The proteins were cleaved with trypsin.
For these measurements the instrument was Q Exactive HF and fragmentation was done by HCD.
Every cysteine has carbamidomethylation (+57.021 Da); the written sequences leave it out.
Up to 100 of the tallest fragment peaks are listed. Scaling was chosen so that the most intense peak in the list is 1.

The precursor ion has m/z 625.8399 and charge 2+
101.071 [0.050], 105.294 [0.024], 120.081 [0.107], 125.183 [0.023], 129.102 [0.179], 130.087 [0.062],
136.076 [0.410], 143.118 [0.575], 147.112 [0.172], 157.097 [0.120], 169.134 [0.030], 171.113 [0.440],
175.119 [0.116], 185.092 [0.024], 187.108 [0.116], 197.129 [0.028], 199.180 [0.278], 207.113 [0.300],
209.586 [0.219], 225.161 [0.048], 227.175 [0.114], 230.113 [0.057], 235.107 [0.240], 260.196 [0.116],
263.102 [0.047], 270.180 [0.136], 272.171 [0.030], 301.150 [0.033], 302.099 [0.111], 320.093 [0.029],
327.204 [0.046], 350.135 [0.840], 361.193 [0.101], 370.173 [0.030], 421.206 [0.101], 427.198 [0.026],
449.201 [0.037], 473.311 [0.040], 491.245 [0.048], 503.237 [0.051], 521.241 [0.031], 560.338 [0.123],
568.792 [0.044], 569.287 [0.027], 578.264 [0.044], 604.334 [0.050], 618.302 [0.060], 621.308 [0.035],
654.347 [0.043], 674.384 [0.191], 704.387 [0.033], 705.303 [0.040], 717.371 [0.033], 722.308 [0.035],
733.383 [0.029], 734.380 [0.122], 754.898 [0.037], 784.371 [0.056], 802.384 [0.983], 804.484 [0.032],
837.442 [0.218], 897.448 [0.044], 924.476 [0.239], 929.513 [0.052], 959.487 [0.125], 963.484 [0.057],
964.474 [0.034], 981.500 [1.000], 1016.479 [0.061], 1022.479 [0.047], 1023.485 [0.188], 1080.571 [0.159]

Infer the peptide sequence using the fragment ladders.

Precursor: m/z 625.8399; charge: 2+; neutral mass: 1249.665 Da.

From the C-terminus, the y series, with water plus one proton (19.018) as its origin:
y1 147.112: +128.094 = K
y2 260.196: +113.084 = L/I
y4 473.311: +213.115 = a gap, perhaps G + R, or N + V
y5 560.338: +87.027 = S
y6 674.384: +114.046 = N
y7 837.442: +163.058 = Y
y8 924.476: +87.034 = S
y9 981.500: +57.024 = G
y10 1080.571: +99.071 = V
Interval from the last y ion to the full peptide (MH+): 170.10 = a gap, perhaps A + V, or G + L/I

b series | from N-terminus | start H+ (1.007):
b2 171.113: +170.106 = a gap, perhaps A + V, or G + L/I
b3 270.180: +99.067 = V
b4 327.204: +57.024 = G

These steps get as far as [170.106 Da]VGSYNS[213.115 Da]LK, leaving the gaps open. L = Leu or Ile.

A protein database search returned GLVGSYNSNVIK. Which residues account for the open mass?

GL accounts for the 170.106 gap (calc. 170.106).
NV accounts for the 213.115 gap (calc. 213.111).
Whole peptide: calculated 1249.667 Da, measured 1249.665.

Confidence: 0.99
Marked peaks: 981.50: y9, 143.12: a2, 171.11: b2, 136.08: immonium Y, 924.48: y8, 837.44: y7, 674.38: y6, 129.10: y1-18, 147.11: y1, 1080.57: y10, 270.18: b3, 560.34: y5, 157.10: VG internal, 260.20: y2, 130.09: y1-17, 963.48: y9-18, 491.25: y9^2+, 327.20: b4, 473.31: y4, 964.47: y9-17, 301.15: SNV internal